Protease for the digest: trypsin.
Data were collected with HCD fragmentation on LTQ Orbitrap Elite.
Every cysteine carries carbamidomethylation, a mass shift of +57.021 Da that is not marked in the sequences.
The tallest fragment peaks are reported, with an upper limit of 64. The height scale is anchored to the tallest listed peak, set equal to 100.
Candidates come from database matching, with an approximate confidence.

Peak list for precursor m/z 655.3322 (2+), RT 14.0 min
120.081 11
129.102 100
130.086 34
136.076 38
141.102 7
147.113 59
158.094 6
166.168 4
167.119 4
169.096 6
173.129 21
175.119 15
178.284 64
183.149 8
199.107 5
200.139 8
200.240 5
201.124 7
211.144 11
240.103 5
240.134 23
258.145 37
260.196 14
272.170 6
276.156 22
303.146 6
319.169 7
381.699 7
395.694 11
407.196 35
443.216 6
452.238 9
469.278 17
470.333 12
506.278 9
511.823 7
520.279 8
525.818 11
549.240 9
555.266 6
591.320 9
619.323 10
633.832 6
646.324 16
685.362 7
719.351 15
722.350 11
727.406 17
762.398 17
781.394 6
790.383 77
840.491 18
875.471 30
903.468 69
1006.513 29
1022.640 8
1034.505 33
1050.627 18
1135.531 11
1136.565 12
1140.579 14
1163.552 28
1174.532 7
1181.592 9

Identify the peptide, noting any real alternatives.
YRDNVAALMEK (0.99)

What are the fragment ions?
- y1, 147.113
- y2, 276.156
- y3, 407.196
- y4, 520.279
- y5, 591.320
- y8, 875.471
- b4, 549.240
- b6, 719.351
- b7, 790.383
- b7^2+, 395.694
- b8, 903.468
- b8^2+, 452.238
- b9, 1034.505
- b10, 1163.552
- y1-H2O, 129.102
- y1-NH3, 130.086
- y2-H2O, 258.145
- b2-NH3, 303.146
- a9, 1006.513
- prec-H2O^2+, 646.324
- Imm-Y, 136.076